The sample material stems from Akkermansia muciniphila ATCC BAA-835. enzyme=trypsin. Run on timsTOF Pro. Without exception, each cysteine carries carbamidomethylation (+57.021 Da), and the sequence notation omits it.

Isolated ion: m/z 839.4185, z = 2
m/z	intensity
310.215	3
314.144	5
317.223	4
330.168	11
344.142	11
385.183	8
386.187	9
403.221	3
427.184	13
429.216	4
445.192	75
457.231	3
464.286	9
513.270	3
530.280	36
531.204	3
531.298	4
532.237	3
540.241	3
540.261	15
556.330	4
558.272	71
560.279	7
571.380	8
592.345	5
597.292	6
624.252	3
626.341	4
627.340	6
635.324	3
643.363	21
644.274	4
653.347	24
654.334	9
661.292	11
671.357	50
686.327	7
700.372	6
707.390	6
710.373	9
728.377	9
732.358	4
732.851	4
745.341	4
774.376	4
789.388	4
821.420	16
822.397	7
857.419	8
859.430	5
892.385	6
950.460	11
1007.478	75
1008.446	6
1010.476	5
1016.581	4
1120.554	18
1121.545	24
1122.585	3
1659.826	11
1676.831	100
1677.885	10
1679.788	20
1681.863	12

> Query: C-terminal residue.
It is lysine (K).

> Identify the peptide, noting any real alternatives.
TLDDILGEDNQFGLK
P(correct): 99%

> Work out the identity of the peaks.
317.223 y3, 330.168 b3, 344.142 int(LDD), 427.184 b4-H2O, 445.192 b4, 457.231 int(LDDI), 464.286 y4, 530.280 a5, 540.261 b5-H2O, 558.272 b5, 592.345 y5, 643.363 a6, 653.347 b6-H2O, 671.357 b6, 710.373 b7-H2O, 728.377 b7, 732.358 y13^2, 821.420 y7, 857.419 b8, 950.460 y8, 1007.478 y9, 1120.554 y10
Probable second peptide in the scan: NQAAFEINDTLLISK [z=2] - 314.144 b3, 385.183 b4, 661.292 b6, 774.376 b7